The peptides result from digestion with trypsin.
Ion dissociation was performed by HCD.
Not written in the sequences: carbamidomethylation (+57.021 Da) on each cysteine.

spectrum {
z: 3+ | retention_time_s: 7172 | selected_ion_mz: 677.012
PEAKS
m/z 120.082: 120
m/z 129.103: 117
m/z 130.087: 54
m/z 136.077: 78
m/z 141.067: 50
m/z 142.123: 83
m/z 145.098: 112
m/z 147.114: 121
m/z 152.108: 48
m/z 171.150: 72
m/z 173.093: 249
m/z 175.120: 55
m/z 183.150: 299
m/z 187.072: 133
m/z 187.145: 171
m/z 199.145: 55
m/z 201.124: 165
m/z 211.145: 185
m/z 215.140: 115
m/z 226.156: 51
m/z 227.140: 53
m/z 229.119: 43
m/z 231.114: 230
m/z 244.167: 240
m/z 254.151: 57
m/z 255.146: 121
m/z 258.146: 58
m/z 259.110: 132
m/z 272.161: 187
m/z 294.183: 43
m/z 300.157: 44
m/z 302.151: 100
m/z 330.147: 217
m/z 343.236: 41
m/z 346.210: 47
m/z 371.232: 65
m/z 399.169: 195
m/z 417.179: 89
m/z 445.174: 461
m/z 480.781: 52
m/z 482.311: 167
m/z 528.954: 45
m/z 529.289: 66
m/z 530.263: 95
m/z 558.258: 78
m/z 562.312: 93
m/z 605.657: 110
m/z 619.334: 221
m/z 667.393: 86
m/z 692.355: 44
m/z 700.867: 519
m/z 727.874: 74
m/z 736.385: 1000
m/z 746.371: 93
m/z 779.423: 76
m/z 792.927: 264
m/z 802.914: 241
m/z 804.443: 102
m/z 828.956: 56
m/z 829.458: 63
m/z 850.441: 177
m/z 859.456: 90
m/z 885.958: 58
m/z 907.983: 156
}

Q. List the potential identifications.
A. (pyro)-QFADIAYNYRHGQPIPR
Reliability: near certain

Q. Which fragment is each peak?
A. Imm-F 120.082, Imm-Y 136.077, y1+ 175.120, int. PI-CO 183.150, int. AD 187.072, int. DI-CO 201.124, int. PI 211.145, int. DI 229.119, a2+ 231.114, y2-NH3+ 255.146, b2+ 259.110, int. ADI 300.157, a3+ 302.151, b3+ 330.147, a4+ 417.179, b4+ 445.174, y8++ 480.781, y4+ 482.311, a5+ 530.263, b5+ 558.258, y9++ 562.312, y10++ 619.334, y6+ 667.393, y11-NH3++ 692.355, y11++ 700.867, y12-NH3++ 727.874, y12++ 736.385, y13++ 792.927, y14++ 850.441, y15++ 885.958